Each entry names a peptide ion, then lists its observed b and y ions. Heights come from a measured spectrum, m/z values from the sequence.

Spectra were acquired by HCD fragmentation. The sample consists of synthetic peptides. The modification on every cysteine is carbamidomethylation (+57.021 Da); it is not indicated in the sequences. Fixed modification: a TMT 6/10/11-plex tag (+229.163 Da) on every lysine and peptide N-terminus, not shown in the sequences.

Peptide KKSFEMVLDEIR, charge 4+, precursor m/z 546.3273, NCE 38
(175.119 | 71) = y(1)
(288.203 | 100) = y(2)
(294.218 | 9) = b(1) 2+
(315.567 | 4) = b(2) 3+
(323.182 | 5) = y(5) 2+
(344.578 | 5) = b(3) 3+
(393.600 | 9) = b(4) 3+
(417.246 | 42) = y(3)
(436.615 | 93) = b(5) 3+
(472.847 | 3) = b(2) 2+
(480.295 | 72) = b(6) 3+
(513.318 | 47) = b(7) 3+
(532.273 | 34) = y(4)
(551.012 | 14) = b(8) 3+
(589.354 | 63) = b(9) 3+
(632.369 | 25) = b(10) 3+
(645.357 | 46) = y(5)
(654.418 | 51) = b(5) 2+
(670.063 | 5) = b(11) 3+
(719.938 | 42) = b(6) 2+
(744.425 | 17) = y(6)
(769.473 | 19) = b(7) 2+
(875.466 | 10) = y(7)
(883.528 | 13) = b(9) 2+
(1004.508 | 4) = y(8)

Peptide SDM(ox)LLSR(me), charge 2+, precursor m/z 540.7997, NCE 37
(189.135 | 100) = y(1)
(276.167 | 10) = y(2)
(317.202 | 13) = b(1)
(389.251 | 10) = y(3)
(432.229 | 84) = b(2)
(502.335 | 15) = y(4)
(579.265 | 22) = b(3)
(649.370 | 10) = y(5)
(692.349 | 29) = b(4)
(764.397 | 3) = y(6)
(805.433 | 13) = b(5)
(892.465 | 7) = b(6)

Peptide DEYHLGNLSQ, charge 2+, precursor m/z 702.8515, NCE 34
(147.076 | 16) = y(1)
(234.108 | 20) = y(2)
(345.197 | 17) = b(1)
(347.193 | 2) = y(3)
(444.227 | 28) = b(5) 2+
(472.737 | 49) = b(6) 2+
(474.240 | 34) = b(2)
(529.759 | 100) = b(7) 2+
(530.757 | 6) = y(9) 2+
(586.301 | 25) = b(8) 2+
(629.817 | 9) = b(9) 2+
(631.341 | 2) = y(6)
(637.303 | 86) = b(3)
(768.400 | 2) = y(7)
(774.362 | 54) = b(4)
(887.446 | 10) = b(5)
(944.468 | 6) = b(6)
(1058.510 | 7) = b(7)

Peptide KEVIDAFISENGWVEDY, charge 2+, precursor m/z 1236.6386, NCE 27
(297.108 | 4) = y(2)
(426.151 | 5) = y(3)
(525.219 | 9) = y(4)
(587.428 | 6) = b(1)
(687.924 | 20) = b(8) 2+
(711.298 | 3) = y(5)
(716.471 | 5) = b(2)
(731.440 | 9) = b(9) 2+
(768.320 | 3) = y(6)
(795.961 | 18) = b(10) 2+
(815.539 | 8) = b(3)
(852.982 | 34) = b(11) 2+
(881.493 | 87) = b(12) 2+
(882.363 | 7) = y(7)
(928.623 | 18) = b(4)
(974.533 | 89) = b(13) 2+
(1024.067 | 100) = b(14) 2+
(1043.650 | 52) = b(5)
(1088.588 | 54) = b(15) 2+
(1098.438 | 12) = y(9)
(1114.687 | 17) = b(6)
(1146.102 | 90) = b(16) 2+
(1261.756 | 25) = b(7)
(1374.840 | 32) = b(8)
(1429.627 | 5) = y(12)
(1461.872 | 8) = b(9)
(1590.914 | 5) = b(10)

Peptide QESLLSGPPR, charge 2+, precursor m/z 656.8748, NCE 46
(175.119 | 34) = y(1)
(272.172 | 12) = y(2)
(358.229 | 43) = b(1)
(369.224 | 22) = y(3)
(370.227 | 2) = y(7) 2+
(426.246 | 22) = y(4)
(487.271 | 51) = b(2)
(513.278 | 15) = y(5)
(574.303 | 100) = b(3)
(626.362 | 9) = y(6)
(687.387 | 81) = b(4)
(739.446 | 7) = y(7)
(800.472 | 26) = b(5)
(826.478 | 18) = y(8)
(887.504 | 12) = b(6)
(944.525 | 10) = b(7)
(955.521 | 9) = y(9)

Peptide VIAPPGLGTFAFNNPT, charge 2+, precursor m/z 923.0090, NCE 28
(217.118 | 100) = y(2)
(329.239 | 8) = b(1)
(331.161 | 21) = y(3)
(442.323 | 23) = b(2)
(445.204 | 7) = y(4)
(513.360 | 78) = b(3)
(592.273 | 5) = y(5)
(610.413 | 7) = b(4)
(663.310 | 4) = y(6)
(764.487 | 10) = b(6)
(877.571 | 31) = b(7)
(934.592 | 11) = b(8)
(1035.640 | 17) = b(9)
(1182.708 | 26) = b(10)
(1253.745 | 33) = b(11)
(1332.658 | 15) = y(13)
(1400.814 | 18) = b(12)
(1514.857 | 16) = b(13)
(1628.900 | 23) = b(14)

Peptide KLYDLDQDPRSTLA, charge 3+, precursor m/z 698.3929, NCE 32
(294.218 | 4) = b(1) 2+
(350.760 | 4) = b(2) 2+
(432.291 | 4) = b(3) 2+
(489.805 | 28) = b(4) 2+
(546.347 | 3) = b(5) 2+
(587.428 | 2) = b(1)
(603.860 | 22) = b(6) 2+
(644.373 | 100) = y(6)
(667.890 | 6) = b(7) 2+
(725.403 | 76) = b(8) 2+
(887.458 | 2) = y(8)
(978.602 | 1) = b(4)

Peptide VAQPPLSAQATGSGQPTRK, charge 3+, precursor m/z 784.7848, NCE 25
(329.239 | 25) = b(1)
(400.276 | 12) = b(2)
(528.334 | 62) = b(3)
(913.010 | 100) = y(16) 2+
(977.039 | 12) = y(17) 2+
(1012.558 | 38) = y(18) 2+

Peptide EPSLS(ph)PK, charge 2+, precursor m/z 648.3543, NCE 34
(359.213 | 75) = b(1)
(376.276 | 22) = y(1)
(456.266 | 3) = b(2)
(469.251 | 4) = y(6) 2+
(473.328 | 100) = y(2)
(543.298 | 4) = b(3)
(640.327 | 2) = y(3)
(656.382 | 7) = b(4)
(937.496 | 5) = y(6)

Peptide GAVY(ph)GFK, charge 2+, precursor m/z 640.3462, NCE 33
(287.192 | 69) = b(1)
(358.229 | 100) = b(2)
(376.276 | 69) = y(1)
(457.297 | 67) = b(3)
(523.344 | 23) = y(2)
(580.366 | 50) = y(3)
(700.327 | 32) = b(4)
(757.348 | 18) = b(5)
(823.395 | 54) = y(4)
(904.417 | 40) = b(6)
(922.464 | 77) = y(5)
(993.501 | 38) = y(6)

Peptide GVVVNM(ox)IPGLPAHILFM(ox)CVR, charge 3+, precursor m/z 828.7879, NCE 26
(175.119 | 7) = y(1)
(386.260 | 5) = b(2)
(434.218 | 2) = y(3)
(485.328 | 12) = b(3)
(546.278 | 15) = y(8) 2+
(581.253 | 4) = y(4)
(584.397 | 14) = b(4)
(630.323 | 88) = y(10) 2+
(686.865 | 4) = y(11) 2+
(698.440 | 32) = b(5)
(728.322 | 12) = y(5)
(763.902 | 100) = y(13) 2+
(765.937 | 22) = b(13) 2+
(820.444 | 10) = y(14) 2+
(822.479 | 26) = b(14) 2+
(841.406 | 25) = y(6)
(845.475 | 58) = b(6)
(879.021 | 14) = b(15) 2+
(952.555 | 5) = b(16) 2+
(954.490 | 12) = y(7)
(958.559 | 68) = b(7)
(1091.549 | 6) = y(8)
(1112.634 | 6) = b(9)
(1225.718 | 20) = b(10)
(1259.639 | 44) = y(10)
(1393.807 | 2) = b(12)
(1526.797 | 23) = y(13)

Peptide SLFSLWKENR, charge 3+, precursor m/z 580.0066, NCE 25
(175.119 | 4) = y(1)
(289.162 | 19) = y(2)
(317.202 | 2) = b(1)
(481.274 | 1) = y(5) 2+
(577.355 | 1) = b(3)
(581.333 | 100) = y(7) 2+
(654.867 | 1) = y(8) 2+
(660.908 | 5) = b(7) 2+
(664.387 | 3) = b(4)
(711.409 | 2) = y(9) 2+
(725.429 | 31) = b(8) 2+
(777.471 | 3) = b(5)
(782.450 | 10) = b(9) 2+
(961.542 | 1) = y(5)

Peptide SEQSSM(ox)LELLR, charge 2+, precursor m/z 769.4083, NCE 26
(175.119 | 100) = y(1)
(288.203 | 9) = y(2)
(317.202 | 29) = b(1)
(401.287 | 63) = y(3)
(446.245 | 55) = b(2)
(530.330 | 6) = y(4)
(574.303 | 28) = b(3)
(643.414 | 9) = y(5)
(661.335 | 19) = b(4)
(748.367 | 28) = b(5)
(790.449 | 5) = y(6)
(877.481 | 6) = y(7)
(895.403 | 28) = b(6)
(964.513 | 15) = y(8)
(1008.487 | 14) = b(7)
(1092.572 | 22) = y(9)
(1137.530 | 50) = b(8)
(1221.614 | 13) = y(10)
(1250.614 | 24) = b(9)
(1363.698 | 29) = b(10)

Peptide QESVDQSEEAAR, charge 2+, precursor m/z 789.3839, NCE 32
(175.119 | 32) = y(1)
(246.156 | 4) = y(2)
(317.193 | 28) = y(3)
(358.229 | 34) = b(1)
(446.236 | 24) = y(4)
(487.271 | 35) = b(2)
(574.303 | 15) = b(3)
(575.278 | 4) = y(5)
(662.310 | 8) = y(6)
(673.372 | 21) = b(4)
(788.399 | 100) = b(5)
(790.369 | 87) = y(7)
(905.396 | 15) = y(8)
(916.457 | 18) = b(6)
(1003.489 | 8) = b(7)
(1004.464 | 10) = y(9)
(1091.496 | 31) = y(10)
(1132.532 | 20) = b(8)
(1220.539 | 26) = y(11)
(1261.575 | 22) = b(9)
(1332.612 | 10) = b(10)
(1403.649 | 17) = b(11)